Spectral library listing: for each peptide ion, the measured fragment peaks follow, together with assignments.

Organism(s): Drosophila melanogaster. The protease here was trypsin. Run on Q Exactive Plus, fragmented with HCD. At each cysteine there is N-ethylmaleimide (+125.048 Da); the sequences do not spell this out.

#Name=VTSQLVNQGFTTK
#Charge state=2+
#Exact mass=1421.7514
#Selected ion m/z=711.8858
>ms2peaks
101.07 31 Imm-Q
110.07 25
120.08 20 Imm-F
128.11 17
129.10 57 y1-H2O
130.09 17 y1-NH3
136.08 21
137.12 53
141.10 16
147.11 30 y1
155.13 14
173.13 46 a2
175.12 16
183.11 16 b2-H2O
185.13 19
198.09 15
201.12 64 b2
216.10 51
230.11 19
242.11 14
242.15 25
248.16 15 y2
257.12 19
270.14 17 b3-H2O
325.19 19
329.18 23 int(SQL)
344.11 17
349.21 31 y3
353.18 27
358.17 25
370.21 15
395.23 15
416.21 18 b4
430.23 15 int(TSQL)
466.27 20
471.26 23
529.30 20 b5
541.29 19
549.31 17
553.30 25 y5
564.28 14
566.33 15
581.30 24
582.29 15
584.34 13
599.32 46
601.37 14
606.33 15
667.38 14
677.36 31
681.36 15 y6
684.41 14
688.87 17
694.39 61
695.38 27
702.37 17
703.83 15
795.40 85 y7
894.47 100 y8
934.51 15
981.49 18
1007.55 68 y9
1057.55 18
1222.65 36 y11
Conf.: 0.99

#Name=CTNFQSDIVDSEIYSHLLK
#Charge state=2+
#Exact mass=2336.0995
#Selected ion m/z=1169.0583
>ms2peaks
260.20 9 y2
330.11 9 b2
373.28 10 y3
381.09 5
390.18 4 int(NFQ)
399.10 14
400.13 5
416.16 4 a3
426.14 9 b3-H2O
444.15 43 b3
510.34 13 y4
518.17 5
546.17 11
563.23 15 a4
591.22 100 b4
597.37 24 y5
608.25 13
614.33 4
657.20 7
674.22 4
702.26 11 b5-NH3
719.28 36 b5
760.44 30 y6
788.30 4 b6-H2O
789.29 4 b6-NH3
806.31 22 b6
865.44 4 y15-NH3(2+)
873.52 15 y7
876.28 3
903.33 9 b7-H2O
904.32 10 b7-NH3
921.34 28 b7
945.43 3
947.49 4 y16(2+)
1002.56 9 y8
1016.41 3 b8-H2O
1017.40 5 b8-NH3
1034.42 16 b8
1044.50 4
1058.52 4
1089.59 33 y9
1121.18 5
1121.58 4
1133.49 6 b9
1146.53 5
1157.58 7
1160.05 11 prec-H2O(2+)
1160.55 20 prec-NH3(2+)
1186.61 4 y10-H2O
1204.62 59 y10
1285.68 4 y11-H2O
1303.69 56 y11
1359.64 4
1416.77 24 y12
1472.73 4
1531.80 25 y13
1600.82 5 y14-H2O
1618.83 56 y14
1728.88 4 y15-H2O
1729.87 11 y15-NH3
1746.89 16 y15
1893.96 4 y16
2077.92 4 b17
2191.00 4 b18
Conf.: 0.99

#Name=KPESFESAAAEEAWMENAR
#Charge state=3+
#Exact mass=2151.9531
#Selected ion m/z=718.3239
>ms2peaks
155.13 6
157.13 7
159.09 19 Imm-W
169.10 9 b3-H2O(2+)
175.12 10 y1
185.13 14
185.17 7
200.14 7
201.09 8
201.12 6
211.14 6
240.13 11
244.17 10
258.11 16
259.09 7
268.13 5
284.12 9
300.16 21
326.17 7
329.15 19
330.13 6 int(AEE)
348.19 6
360.20 10 y3
371.19 22
394.72 6
397.21 7
414.24 12 a4
442.23 19 b4
451.28 26
474.23 6 b9(2+)
489.24 26 y4
497.78 15
509.75 5 b10(2+)
522.31 7
606.33 12
620.28 40 y5
669.38 9
686.29 21
692.29 44
709.85 11
710.36 11
735.91 7
782.47 6
791.33 7
806.36 47 y6
853.47 10
876.41 14 b8
877.40 29 y7
879.40 5
921.45 11
947.45 20 b9
993.55 6
994.55 100
1006.44 15 y8
1018.49 16 b10
1022.49 6
1041.43 8
1065.59 12
1135.49 9 y9
1147.53 8 b11
1251.65 8
1266.57 6
1276.57 5 b12
1347.61 13 b13
Conf.: 0.99

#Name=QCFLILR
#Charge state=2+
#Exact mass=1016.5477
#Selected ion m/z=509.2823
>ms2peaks
72.08 8
73.49 2
84.05 9 Imm-Q-NH3
86.10 68 Imm-L/I
87.06 10
88.04 3
97.24 3
101.07 10 a1
102.06 5
110.07 3
120.08 50 Imm-F
129.10 3
136.08 4
137.12 2
153.07 5
158.09 4 y1-NH3
175.12 27 y1
181.06 2
187.14 2
197.13 2
199.18 3 int(LI-CO)
201.07 4
227.18 2 int(LI)
229.12 2
233.16 6 int(FL-CO)
261.16 3 int(FL)
271.18 4 y2-NH3
288.20 32 y2
311.12 5
312.10 16
322.19 7
328.13 2
329.13 6 a2
331.22 2 y5(2+)
338.16 2
339.11 5 b2-H2O
340.10 10 b2-NH3
348.14 2
357.12 4 b2
362.69 2
371.70 2
401.29 44 y3
435.27 12
459.17 3
487.16 18 b3-NH3
500.28 100 prec-H2O(2+)
514.37 28 y4
546.27 5
550.30 12
572.25 2
599.26 2 b4-H2O
600.25 3 b4-NH3
621.34 9
647.31 3
657.30 2
661.44 36 y5
675.31 21
712.35 3 b5-H2O
718.35 4
735.38 8
788.39 6
889.50 7 y6
902.44 2
903.44 2
Conf.: 0.99